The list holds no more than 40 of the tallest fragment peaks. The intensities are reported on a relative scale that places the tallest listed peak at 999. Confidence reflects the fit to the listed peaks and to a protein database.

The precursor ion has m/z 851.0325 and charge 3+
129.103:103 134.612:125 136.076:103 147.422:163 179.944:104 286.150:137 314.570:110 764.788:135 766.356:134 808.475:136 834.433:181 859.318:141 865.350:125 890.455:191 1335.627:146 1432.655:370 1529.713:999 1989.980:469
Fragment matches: y8 890.455, y12 1335.627, y13 +P 1432.655, y14 +P 1529.713, b8 859.318, b14-H2O 2+ 764.788, imm. Y 136.076
Leading candidate: GTAHC(+57.02)ANM(+15.99)YPPSENDSSELVEAR (60%)
Observed mass: 2550.076 Da

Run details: Organisms in this study: Spodoptera frugiperda and Trichoplusia ni. Protease for the digest: trypsin. Fragment peaks have been charge-reduced to 1+ wherever their charge could be determined.